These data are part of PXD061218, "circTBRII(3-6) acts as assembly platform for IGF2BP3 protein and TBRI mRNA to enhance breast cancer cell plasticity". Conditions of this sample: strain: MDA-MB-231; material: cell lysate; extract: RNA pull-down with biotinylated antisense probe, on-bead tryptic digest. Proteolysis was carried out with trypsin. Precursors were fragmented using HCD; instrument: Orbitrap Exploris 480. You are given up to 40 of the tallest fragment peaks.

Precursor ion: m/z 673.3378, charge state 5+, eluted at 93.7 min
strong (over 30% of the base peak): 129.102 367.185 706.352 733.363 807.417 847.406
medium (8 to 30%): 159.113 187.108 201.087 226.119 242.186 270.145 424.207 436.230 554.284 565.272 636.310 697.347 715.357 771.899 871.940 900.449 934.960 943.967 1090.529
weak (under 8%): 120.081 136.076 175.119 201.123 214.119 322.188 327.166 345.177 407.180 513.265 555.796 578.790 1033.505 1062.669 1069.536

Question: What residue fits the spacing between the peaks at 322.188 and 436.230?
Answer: gap=114.042; residue=asparagine (N); residue mass=114.043

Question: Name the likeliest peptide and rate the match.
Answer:
- LKTEQGGAHFSVSSLAEGSVTSVGSVNPAENFR: firm, 98%

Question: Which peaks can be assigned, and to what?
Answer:
120.081 → immonium F
159.113 → internal SV-CO
175.119 → y1
187.108 → internal SV
201.087 → internal AE
201.123 → internal SL
214.119 → internal VN
242.186 → b2
322.188 → y2
345.177 → internal GSVT
367.185 → y6^2
424.207 → y7^2
436.230 → y3
565.272 → y4
578.790 → b11^2
636.310 → y5
697.347 → b7-NH3
706.352 → b14-H2O^2
715.357 → b14^2
733.363 → y6
771.899 → b15^2
807.417 → b16^2
847.406 → y7
871.940 → b17^2
900.449 → b18^2
934.960 → b19-H2O^2
943.967 → b19^2
1033.505 → y9
1069.536 → b10
1090.529 → y10

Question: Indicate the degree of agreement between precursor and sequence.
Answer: Computed m/z 673.3380, giving -0.4 ppm error.

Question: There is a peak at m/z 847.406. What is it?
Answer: At m/z 847.406 the ion is y7, which denotes the last 7 residues (NPAENFR), charge 1+.

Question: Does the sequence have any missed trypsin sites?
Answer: The missed-cleavage count is 1, with no cut after K2.